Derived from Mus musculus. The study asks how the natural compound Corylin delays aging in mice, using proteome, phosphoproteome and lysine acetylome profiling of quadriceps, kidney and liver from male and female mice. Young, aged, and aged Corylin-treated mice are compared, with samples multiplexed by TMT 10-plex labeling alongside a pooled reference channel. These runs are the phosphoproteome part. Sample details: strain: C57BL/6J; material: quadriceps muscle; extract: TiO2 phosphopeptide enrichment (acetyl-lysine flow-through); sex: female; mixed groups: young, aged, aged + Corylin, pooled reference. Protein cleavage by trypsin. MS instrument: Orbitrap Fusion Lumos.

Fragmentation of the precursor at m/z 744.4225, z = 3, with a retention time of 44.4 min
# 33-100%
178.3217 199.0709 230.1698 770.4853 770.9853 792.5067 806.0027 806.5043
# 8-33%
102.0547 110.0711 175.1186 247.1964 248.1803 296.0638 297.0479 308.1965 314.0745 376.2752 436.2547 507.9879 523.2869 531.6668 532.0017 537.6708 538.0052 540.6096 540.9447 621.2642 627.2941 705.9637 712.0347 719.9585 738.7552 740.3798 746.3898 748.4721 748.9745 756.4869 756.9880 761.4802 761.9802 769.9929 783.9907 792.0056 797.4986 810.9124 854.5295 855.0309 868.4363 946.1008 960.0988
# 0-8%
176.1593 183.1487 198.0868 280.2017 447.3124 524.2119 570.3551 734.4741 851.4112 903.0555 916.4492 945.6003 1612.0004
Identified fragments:
* 230.1698 = intact tag
* 296.0638 = y2-18
* 297.0479 = y2-17
* 308.1965 = int PIP
* 314.0745 = y2
* 436.2547 = int PPIQ
* 523.2869 = y5-98
* 524.2119 = y4
* 621.2642 = y5
* 719.9585 = b9^2+
* 738.7552 = precursor-17^3+
* 761.4802 = b10-18^2+
* 761.9802 = b10-18^2+ isotope
* 770.4853 = b10^2+
* 770.9853 = b10^2+ isotope
* 806.0027 = b11^2+
* 806.5043 = b11^2+ isotope
* 854.5295 = b12^2+
* 855.0309 = b12^2+ isotope
* 903.0555 = b13^2+
Proposed peptides:
#1 (tmt)-SK(tmt)RPIPISTTAPPIQS(ph) 80%
#2 another sequence or form 20%
Neutral mass: 2230.246 Da